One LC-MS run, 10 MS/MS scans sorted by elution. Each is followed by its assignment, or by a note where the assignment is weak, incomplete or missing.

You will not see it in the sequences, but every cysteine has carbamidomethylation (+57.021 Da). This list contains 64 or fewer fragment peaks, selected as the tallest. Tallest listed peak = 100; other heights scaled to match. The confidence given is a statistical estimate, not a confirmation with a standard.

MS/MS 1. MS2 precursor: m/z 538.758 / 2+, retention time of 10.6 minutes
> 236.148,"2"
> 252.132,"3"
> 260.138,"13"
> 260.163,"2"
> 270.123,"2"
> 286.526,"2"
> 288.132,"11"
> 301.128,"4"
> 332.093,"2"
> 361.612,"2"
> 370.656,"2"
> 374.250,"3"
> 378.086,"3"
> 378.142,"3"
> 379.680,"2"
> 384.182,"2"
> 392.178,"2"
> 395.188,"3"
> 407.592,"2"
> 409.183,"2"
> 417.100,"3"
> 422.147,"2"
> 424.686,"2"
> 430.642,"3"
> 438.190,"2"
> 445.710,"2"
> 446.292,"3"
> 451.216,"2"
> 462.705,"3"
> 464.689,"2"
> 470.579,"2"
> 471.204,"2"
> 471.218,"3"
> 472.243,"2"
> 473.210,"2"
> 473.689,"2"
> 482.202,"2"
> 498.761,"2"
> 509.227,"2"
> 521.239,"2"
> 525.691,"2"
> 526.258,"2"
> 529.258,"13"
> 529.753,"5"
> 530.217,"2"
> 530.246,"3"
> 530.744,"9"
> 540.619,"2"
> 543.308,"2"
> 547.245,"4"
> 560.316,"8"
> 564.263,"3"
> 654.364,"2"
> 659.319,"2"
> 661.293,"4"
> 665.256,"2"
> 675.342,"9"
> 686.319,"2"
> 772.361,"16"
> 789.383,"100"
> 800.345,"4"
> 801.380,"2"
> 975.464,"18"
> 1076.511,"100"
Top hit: TWNDDAARK 99%
Mods: none
Monoisotopic mass: 1075.5047 Da
Matched intensity: 68%
Cleavages seen: 5 of 8
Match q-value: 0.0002
Fragment annotation: 260.138 a2, 270.123 b2-H2O, 288.132 b2, 301.128 internal WN, 374.250 y3, 529.753 prec-H2O^2, 530.246 prec-NH3^2, 560.316 y5, 675.342 y6, 772.361 y7-NH3, 789.383 y7, 975.464 y8, 1076.511 prec

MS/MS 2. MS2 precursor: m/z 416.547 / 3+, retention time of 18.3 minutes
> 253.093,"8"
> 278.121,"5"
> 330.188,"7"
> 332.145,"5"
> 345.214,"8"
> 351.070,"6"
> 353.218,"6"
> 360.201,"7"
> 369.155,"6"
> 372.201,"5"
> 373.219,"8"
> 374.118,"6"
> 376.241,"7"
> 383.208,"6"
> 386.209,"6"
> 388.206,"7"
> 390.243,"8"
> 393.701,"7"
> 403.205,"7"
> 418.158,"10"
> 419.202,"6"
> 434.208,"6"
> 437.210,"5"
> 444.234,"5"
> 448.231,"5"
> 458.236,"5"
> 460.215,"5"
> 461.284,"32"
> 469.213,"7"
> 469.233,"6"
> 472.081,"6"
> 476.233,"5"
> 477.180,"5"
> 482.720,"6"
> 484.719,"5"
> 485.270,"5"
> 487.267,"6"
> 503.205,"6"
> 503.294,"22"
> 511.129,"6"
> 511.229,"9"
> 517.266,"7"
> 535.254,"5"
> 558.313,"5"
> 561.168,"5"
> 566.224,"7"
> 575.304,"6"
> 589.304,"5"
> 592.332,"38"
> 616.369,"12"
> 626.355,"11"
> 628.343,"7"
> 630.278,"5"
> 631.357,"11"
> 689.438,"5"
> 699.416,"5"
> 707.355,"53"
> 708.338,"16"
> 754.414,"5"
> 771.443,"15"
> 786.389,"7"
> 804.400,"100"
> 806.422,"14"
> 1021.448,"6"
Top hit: IIGCPDMASKR 99%
Mods: only the fixed ones
Monoisotopic mass: 1246.6162 Da
Matched intensity: 44%
Cleavages seen: 7 of 10
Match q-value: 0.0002
Fragment annotation: 373.219 y3-NH3, 390.243 y3, 393.701 y7-H2O^2, 444.234 b4, 461.284 y4, 482.720 y8^2, 511.229 y9^2, 575.304 y5-NH3, 592.332 y5, 707.355 y6, 786.389 y7-H2O, 804.400 y7, 1021.448 y9

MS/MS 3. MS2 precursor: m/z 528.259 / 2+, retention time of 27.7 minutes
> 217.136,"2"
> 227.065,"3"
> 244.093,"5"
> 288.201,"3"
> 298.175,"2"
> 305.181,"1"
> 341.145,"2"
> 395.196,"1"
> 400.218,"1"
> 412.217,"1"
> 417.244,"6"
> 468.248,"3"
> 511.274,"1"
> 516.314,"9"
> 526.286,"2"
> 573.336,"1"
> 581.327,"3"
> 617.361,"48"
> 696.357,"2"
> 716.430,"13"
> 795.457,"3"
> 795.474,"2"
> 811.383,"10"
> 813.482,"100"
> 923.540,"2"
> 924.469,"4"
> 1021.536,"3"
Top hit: MIDDLYSAK 90%
Mods: none
Monoisotopic mass: 1054.5005 Da
Matched intensity: 10%
Cleavages seen: 6 of 8
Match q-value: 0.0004
Fragment annotation: 217.136 a2, 305.181 y3, 468.248 y4, 581.327 y5, 696.357 y6, 811.383 y7, 924.469 y8
Probably mixed in: DQPVTVELR/2 at m/z 528.79, with 244.093 b2, 288.201 y2, 341.145 b3, 417.244 y3, 516.314 y4, 617.361 y5, 716.430 y6, 813.482 y7

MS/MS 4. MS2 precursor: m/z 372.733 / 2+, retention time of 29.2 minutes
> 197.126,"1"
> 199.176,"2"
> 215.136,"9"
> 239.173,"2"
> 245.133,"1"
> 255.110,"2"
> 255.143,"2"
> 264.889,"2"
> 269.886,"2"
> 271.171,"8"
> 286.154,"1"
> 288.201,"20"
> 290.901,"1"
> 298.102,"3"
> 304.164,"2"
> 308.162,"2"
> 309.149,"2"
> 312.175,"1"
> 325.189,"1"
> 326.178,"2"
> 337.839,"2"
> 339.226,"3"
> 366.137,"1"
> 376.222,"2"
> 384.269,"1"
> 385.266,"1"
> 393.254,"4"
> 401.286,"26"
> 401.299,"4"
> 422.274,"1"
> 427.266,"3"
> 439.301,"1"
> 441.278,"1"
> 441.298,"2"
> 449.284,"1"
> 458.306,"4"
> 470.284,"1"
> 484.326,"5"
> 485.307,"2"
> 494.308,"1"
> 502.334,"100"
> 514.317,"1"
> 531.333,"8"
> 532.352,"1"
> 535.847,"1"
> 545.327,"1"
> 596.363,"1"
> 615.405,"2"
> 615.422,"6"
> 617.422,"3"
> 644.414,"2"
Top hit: ELKAGVK 50%
Fragment annotation: 215.136 a2, 485.307 y5-NH3, 502.334 y5, 615.422 y6

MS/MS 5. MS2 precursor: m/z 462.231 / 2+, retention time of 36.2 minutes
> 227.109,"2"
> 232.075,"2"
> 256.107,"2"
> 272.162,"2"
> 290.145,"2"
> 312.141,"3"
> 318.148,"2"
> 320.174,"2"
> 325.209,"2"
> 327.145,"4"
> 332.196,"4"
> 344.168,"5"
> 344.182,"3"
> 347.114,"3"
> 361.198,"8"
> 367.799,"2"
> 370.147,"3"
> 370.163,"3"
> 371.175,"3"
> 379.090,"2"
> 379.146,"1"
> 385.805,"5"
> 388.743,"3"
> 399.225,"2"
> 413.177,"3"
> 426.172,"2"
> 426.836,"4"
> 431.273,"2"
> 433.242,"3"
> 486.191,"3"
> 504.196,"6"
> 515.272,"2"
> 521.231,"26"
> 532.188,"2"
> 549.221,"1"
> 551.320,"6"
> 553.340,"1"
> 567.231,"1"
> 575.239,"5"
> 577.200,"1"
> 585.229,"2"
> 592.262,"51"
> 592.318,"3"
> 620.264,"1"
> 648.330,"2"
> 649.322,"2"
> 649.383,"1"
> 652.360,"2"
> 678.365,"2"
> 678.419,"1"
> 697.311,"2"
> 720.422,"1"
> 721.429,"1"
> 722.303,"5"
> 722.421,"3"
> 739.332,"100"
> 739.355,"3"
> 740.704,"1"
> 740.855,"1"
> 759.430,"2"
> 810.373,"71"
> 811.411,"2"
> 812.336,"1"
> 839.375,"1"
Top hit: LAFACWR 99%
Mods: only the fixed ones
Monoisotopic mass: 922.4483 Da
Matched intensity: 72%
Cleavages seen: 5 of 6
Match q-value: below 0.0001
Fragment annotation: 232.075 internal AC, 332.196 b3, 344.168 y2-NH3, 347.114 internal CW, 361.198 y2, 379.146 internal FAC, 504.196 y3-NH3, 521.231 y3, 575.239 y4-NH3, 592.262 y4, 722.303 y5-NH3, 739.332 y5, 810.373 y6

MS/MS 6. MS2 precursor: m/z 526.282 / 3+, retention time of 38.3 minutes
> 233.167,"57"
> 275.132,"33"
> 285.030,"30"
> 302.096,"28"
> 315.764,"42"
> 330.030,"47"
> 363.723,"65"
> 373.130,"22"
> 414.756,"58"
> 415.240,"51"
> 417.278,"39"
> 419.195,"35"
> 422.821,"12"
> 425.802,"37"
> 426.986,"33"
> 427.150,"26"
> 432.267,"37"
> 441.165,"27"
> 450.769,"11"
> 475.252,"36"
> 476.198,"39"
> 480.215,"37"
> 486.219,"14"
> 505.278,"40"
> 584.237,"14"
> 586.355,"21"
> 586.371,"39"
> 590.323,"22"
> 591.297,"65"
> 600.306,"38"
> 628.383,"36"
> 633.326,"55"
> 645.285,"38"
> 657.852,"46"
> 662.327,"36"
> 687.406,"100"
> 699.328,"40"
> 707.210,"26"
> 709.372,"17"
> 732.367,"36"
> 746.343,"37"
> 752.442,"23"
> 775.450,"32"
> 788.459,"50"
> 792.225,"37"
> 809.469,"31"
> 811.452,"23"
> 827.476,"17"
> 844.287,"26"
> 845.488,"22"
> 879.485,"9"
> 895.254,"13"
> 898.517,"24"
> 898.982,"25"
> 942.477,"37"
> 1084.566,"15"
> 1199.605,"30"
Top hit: VFIDGEAGTTGLQIR 90%
Mods: none
Monoisotopic mass: 1575.8257 Da
Matched intensity: 22%
Cleavages seen: 5 of 14
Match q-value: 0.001
Fragment annotation: 302.096 internal DGE, 475.252 b4, 586.371 y5, 600.306 y12-H2O^2, 687.406 y6, 732.367 b7, 788.459 y7, 827.476 y8-H2O, 845.488 y8, 898.517 y9-H2O, 1084.566 y11-H2O, 1199.605 y12-H2O

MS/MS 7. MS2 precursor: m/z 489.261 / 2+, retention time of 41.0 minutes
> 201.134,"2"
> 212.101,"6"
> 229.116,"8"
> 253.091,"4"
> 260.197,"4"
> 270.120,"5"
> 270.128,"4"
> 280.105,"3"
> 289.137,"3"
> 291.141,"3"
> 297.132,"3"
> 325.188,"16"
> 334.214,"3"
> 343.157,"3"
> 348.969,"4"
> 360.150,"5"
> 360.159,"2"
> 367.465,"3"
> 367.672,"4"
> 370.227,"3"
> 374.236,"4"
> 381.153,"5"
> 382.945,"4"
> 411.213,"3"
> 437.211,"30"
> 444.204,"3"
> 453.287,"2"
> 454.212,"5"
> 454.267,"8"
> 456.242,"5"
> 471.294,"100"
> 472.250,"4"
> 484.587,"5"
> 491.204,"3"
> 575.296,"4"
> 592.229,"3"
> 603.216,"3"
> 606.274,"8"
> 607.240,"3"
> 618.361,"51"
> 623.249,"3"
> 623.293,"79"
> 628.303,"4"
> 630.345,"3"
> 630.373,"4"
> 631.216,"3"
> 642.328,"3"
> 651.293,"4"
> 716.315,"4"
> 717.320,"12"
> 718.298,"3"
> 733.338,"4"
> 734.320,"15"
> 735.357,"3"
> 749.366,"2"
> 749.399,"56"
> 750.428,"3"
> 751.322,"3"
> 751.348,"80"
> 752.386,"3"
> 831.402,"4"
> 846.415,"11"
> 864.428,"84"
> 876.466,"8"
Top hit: LDMFPNLK 99%
Mods: none
Monoisotopic mass: 976.5052 Da
Matched intensity: 48%
Cleavages seen: 7 of 7
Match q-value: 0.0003
Fragment annotation: 212.101 internal PN, 229.116 b2, 260.197 y2, 325.188 internal PNL, 360.159 b3, 374.236 y3, 454.267 y4-NH3, 471.294 y4, 618.361 y5, 749.399 y6, 831.402 b7, 846.415 y7-H2O, 864.428 y7

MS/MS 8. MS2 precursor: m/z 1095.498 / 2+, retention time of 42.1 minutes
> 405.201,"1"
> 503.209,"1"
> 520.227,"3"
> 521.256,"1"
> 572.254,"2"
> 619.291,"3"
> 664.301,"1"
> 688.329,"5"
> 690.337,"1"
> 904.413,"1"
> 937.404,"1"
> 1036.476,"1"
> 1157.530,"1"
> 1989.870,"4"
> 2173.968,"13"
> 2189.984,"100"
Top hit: VTDGPFASFNGSVEYVDEEK 90%
Mods: none
Monoisotopic mass: 2188.9801 Da
Matched intensity: 85%
Cleavages seen: 6 of 19
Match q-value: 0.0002
Fragment annotation: 405.201 y3, 520.227 y4, 619.291 y5, 688.329 b7, 904.413 b9-H2O, 1036.476 b10, 1989.870 y18, 2189.984 prec

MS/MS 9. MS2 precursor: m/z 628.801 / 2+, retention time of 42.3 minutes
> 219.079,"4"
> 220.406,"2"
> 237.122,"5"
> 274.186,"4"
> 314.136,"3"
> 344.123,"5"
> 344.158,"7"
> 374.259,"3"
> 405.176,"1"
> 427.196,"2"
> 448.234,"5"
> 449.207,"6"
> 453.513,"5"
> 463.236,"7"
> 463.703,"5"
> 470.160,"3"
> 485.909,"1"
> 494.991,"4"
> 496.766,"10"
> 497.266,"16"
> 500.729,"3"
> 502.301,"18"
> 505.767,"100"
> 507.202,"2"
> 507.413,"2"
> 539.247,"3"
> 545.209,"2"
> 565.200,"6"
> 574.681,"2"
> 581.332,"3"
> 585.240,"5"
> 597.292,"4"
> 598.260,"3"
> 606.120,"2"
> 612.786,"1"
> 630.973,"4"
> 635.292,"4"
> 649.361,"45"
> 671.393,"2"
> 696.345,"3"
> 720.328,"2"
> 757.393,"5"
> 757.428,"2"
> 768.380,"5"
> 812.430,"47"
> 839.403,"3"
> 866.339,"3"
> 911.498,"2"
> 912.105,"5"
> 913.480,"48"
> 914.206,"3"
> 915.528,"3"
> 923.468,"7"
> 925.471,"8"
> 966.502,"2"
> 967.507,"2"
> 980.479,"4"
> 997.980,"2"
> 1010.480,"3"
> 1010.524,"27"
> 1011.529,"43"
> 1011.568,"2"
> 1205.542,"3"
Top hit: DMPTYFEVVR 99%
Mods: none
Monoisotopic mass: 1255.5907 Da
Matched intensity: 59%
Cleavages seen: 6 of 9
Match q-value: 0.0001
Fragment annotation: 219.079 a2, 274.186 y2, 344.123 b3, 448.234 y7-H2O^2, 496.766 y8-H2O^2, 502.301 y4, 505.767 y8^2, 539.247 internal YFEV, 649.361 y5, 812.430 y6, 866.339 b7-H2O, 913.480 y7, 1010.524 y8

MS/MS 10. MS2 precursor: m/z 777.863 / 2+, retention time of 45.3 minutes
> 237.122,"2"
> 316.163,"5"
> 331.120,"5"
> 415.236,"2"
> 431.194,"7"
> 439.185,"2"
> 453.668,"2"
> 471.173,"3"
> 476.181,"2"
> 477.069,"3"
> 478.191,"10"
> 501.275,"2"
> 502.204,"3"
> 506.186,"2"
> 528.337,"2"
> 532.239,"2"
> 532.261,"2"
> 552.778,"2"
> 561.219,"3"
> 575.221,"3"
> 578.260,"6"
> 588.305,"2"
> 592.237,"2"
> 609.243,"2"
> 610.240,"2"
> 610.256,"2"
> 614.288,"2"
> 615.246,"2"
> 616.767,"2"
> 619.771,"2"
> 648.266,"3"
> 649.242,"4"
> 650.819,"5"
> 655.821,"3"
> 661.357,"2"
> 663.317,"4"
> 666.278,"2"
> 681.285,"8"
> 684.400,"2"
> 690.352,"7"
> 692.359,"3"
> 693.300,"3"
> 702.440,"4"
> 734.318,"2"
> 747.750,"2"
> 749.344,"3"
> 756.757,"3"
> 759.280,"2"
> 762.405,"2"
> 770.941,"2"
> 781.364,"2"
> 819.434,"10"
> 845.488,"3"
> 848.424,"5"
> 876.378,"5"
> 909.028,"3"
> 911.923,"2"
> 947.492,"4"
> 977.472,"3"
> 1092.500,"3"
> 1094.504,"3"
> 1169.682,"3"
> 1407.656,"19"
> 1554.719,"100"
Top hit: FPAFDESAWTEVR 90%
Mods: none
Monoisotopic mass: 1553.7151 Da
Matched intensity: 46%
Cleavages seen: 6 of 12
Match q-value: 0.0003
Fragment annotation: 316.163 b3, 578.260 b5, 690.352 y5, 848.424 y7, 977.472 y8, 1092.500 y9, 1407.656 y12, 1554.719 prec

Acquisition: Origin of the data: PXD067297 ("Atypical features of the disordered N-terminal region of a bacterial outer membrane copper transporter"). This sample is of Caulobacter vibrioides NA1000 origin. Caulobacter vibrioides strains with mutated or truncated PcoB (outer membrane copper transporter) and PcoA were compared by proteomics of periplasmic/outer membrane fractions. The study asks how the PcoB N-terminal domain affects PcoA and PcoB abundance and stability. Conditions of this sample: strain: NA1000; medium: PYE. Enzyme: trypsin. Instrument of acquisition: timsTOF Pro.